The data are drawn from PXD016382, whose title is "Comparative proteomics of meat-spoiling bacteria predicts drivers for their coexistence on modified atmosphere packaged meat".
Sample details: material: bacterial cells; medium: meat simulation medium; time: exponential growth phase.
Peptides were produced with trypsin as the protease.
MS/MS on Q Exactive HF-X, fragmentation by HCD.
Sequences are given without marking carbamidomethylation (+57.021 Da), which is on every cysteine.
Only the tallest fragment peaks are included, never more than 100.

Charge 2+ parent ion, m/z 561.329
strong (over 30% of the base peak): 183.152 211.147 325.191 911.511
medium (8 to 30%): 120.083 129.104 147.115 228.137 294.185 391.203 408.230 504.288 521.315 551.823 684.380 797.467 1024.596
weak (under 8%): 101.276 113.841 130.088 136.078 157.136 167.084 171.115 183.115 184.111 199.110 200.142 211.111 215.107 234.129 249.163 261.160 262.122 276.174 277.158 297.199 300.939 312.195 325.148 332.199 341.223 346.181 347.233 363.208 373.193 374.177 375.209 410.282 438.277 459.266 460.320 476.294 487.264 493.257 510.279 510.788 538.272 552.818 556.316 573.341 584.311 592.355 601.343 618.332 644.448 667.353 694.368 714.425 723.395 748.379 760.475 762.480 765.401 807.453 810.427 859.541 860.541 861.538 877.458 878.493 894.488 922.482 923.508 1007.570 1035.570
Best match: PLNIYLNFK
Match confidence: very strong
PTMs: none; Bond coverage: 8 of 8; Order not shown by the fragments: none
Fragment annotation:
147.115	y(1)+
294.185	y(2)+
408.230	y(3)+
521.315	y(4)+
261.160	y(4)++
684.380	y(5)+
797.467	y(6)+
911.511	y(7)+
1024.596	y(8)+
211.147	b(2)+
325.191	b(3)+
438.277	b(4)+
601.343	b(5)+
714.425	b(6)+
129.104	y(1)-H2O+
130.088	y(1)-NH3+
276.174	y(2)-H2O+
277.158	y(2)-NH3+
391.203	y(3)-NH3+
504.288	y(4)-NH3+
667.353	y(5)-NH3+
894.488	y(7)-NH3+
1007.570	y(8)-NH3+
584.311	b(5)-NH3+
183.152	a(2)+
297.199	a(3)+
410.282	a(4)+
552.818	prec-NH3++
200.142	int. LN-CO
228.137	int. LN
234.129	int. NF-CO
262.122	int. NF
341.223	int. LNI
375.209	int. LNF
538.272	int. YLNF
120.083	imm F
136.078	imm Y
Further peaks fit a co-eluting peptide: TPLSMFLANK [z=2] - b(2)+ 199.110, b(3)+ 312.195, y(3)+ 332.199, y(5)+ 592.355, y(6)+ 723.395, y(7)+ 810.427, y(8)+ 923.508